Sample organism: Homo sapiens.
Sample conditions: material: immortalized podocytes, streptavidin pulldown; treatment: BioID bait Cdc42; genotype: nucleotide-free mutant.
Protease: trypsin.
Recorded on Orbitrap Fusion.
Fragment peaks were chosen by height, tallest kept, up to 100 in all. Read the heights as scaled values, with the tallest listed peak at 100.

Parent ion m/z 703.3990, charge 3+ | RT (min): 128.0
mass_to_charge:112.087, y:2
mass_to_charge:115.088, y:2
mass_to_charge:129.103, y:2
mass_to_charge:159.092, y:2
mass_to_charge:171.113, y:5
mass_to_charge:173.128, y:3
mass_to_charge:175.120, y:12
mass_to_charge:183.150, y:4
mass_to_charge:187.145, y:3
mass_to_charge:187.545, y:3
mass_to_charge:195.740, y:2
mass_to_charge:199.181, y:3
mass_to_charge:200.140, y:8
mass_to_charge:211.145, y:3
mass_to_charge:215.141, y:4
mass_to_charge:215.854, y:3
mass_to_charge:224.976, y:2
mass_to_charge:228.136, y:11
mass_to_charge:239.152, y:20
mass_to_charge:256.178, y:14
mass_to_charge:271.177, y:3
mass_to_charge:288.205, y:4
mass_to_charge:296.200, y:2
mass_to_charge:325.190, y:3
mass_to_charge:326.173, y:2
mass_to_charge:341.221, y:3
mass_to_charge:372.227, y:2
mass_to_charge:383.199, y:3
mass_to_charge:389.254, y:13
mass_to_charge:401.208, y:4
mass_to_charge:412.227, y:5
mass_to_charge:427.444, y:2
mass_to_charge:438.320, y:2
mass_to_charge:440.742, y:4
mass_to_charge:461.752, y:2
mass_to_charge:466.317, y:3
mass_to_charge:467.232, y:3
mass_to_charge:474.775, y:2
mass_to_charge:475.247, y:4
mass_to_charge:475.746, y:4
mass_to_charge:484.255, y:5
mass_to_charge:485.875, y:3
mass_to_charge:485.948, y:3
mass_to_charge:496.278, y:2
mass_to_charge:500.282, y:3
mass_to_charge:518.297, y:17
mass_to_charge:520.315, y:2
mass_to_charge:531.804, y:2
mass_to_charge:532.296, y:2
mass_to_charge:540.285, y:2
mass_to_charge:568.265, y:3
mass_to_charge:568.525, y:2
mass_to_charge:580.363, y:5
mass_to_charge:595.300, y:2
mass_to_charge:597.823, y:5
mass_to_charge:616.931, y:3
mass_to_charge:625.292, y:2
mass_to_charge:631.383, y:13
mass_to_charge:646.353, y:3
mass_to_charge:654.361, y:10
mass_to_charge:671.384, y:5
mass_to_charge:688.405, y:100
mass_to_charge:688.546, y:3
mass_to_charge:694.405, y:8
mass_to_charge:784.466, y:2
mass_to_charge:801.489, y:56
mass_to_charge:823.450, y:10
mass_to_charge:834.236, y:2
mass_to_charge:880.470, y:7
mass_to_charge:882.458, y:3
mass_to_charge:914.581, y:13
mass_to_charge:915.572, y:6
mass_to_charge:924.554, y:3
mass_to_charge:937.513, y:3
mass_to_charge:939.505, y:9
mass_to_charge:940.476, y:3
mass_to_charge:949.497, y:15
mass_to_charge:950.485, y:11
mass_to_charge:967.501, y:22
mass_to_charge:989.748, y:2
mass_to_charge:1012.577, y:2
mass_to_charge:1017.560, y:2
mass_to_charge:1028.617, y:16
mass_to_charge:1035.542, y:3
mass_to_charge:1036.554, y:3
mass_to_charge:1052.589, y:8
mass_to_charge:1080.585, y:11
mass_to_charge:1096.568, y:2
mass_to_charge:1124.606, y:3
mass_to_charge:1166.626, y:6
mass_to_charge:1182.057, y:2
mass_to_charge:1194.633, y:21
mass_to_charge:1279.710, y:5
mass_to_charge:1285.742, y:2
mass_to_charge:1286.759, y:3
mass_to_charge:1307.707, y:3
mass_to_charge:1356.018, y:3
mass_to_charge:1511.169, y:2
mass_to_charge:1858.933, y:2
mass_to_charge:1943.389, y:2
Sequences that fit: {"VRPLNNEGSLNLLGLETIR": 0.99}
Calculated mass: 2107.1750 Da; Intensity explained: 78%; Bonds covered: 16 of 18; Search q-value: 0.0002; Organism: Homo sapiens; Order not fixed by the main ion series: V1-R2, P3-L4
Fragment ions:
112.087  immonium R-NH3
171.113  internal-LG
175.120  y1
183.150  internal-PL-CO
187.145  internal-TI-CO
200.140  internal-LN-CO
211.145  internal-PL
215.141  internal-TI
228.136  internal-LN
239.152  b2-NH3
256.178  b2
271.177  y2-NH3
288.205  y2
325.190  internal-PLN
341.221  internal-LNL
372.227  y3-NH3
389.254  y3
401.208  internal-GLET
412.227  b7²⁺
438.320  a4
440.742  b8²⁺
466.317  b4
475.247  b9-H2O²⁺
475.746  b9-NH3²⁺
484.255  b9²⁺
500.282  y4-H2O
518.297  y4
580.363  b5
597.823  b11²⁺
631.383  y5
654.361  b12²⁺
671.384  y6-NH3
688.405  y6
694.405  b6
784.466  y7-NH3
801.489  y7
823.450  b7
880.470  b8
914.581  y8
939.505  a9
949.497  b9-H2O
950.485  b9-NH3
967.501  b9
1028.617  y9
1052.589  a10
1080.585  b10
1194.633  b11
1307.707  b12